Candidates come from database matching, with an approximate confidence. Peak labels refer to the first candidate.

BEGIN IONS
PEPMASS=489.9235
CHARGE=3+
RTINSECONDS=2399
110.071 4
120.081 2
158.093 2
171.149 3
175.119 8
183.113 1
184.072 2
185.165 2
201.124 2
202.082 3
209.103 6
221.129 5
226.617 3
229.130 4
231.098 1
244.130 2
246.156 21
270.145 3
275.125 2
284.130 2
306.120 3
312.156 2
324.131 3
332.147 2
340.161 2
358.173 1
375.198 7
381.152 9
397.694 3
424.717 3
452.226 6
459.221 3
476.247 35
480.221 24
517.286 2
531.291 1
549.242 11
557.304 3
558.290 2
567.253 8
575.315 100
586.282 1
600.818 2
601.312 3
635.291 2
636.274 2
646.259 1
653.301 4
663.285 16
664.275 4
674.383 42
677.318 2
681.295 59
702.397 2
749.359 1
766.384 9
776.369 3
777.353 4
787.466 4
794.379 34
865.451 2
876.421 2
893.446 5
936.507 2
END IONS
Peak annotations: 175.119 = y1 +R, 246.156 = y2 +A, 375.198 = y3 +E, 476.247 = y4 +T, 575.315 = y5 +V, 674.383 = y6 +V, 787.466 = y7 +L, 209.103 = b2 +HA, 324.131 = b3 +D, 381.152 = b4 +G, 480.221 = b5 +V, 567.253 = b6 +S, 284.130 = b6(2+), 681.295 = b7 +N, 794.379 = b8 +L, 397.694 = b8(2+), 893.446 = b9 +V, 158.093 = y1-NH3, 229.130 = y2-NH3, 358.173 = y3-NH3, 459.221 = y4-NH3, 557.304 = y5-H2O, 558.290 = y5-NH3, 306.120 = b3-H2O, 549.242 = b6-H2O, 275.125 = b6-H2O(2+), 663.285 = b7-H2O, 664.275 = b7-NH3, 332.147 = b7-H2O(2+), 776.369 = b8-H2O, 777.353 = b8-NH3, 876.421 = b9-NH3, 452.226 = a5, 653.301 = a7, 766.384 = a8, 865.451 = a9, 183.113 = internal-VT-H2O, 184.072 = internal-SN-H2O, 201.124 = internal-VT, 202.082 = internal-SN, 231.098 = internal-TE, 244.130 = internal-GVS, 110.071 = Imm-H
Rank 1: HADGVSNLVVTEAR
ID confidence: 99%
Next best: none close
Molecular formula: C61H102N20O22; Theoretical neutral mass: 1466.7478 Da; Bonds covered: 12 of 13; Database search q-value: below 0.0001; From protein: Protoporphyrinogen oxidase (KIW84_064321, A0A9D5A5Z7); Position in protein: 87-100; Taxon: Pisum sativum; Order not fixed by the main ion series: H1-A2

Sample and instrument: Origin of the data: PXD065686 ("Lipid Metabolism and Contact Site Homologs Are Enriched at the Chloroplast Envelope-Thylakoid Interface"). Organism of origin: Lathyrus oleraceus. Pea chloroplasts were lysed, and membranes were separated on discontinuous then continuous sucrose gradients. Fractions were TCA-precipitated, gel-loaded and digested in-gel with trypsin. Peptides were run by nano-LC-MS/MS on a CSH C18 column with an Orbitrap Eclipse and searched with Mascot. Experimental condition: material: chloroplast membrane fraction; extract: sucrose gradient membrane fraction, in-gel tryptic digest. Digestion was done with trypsin. Which instrument? Orbitrap Eclipse.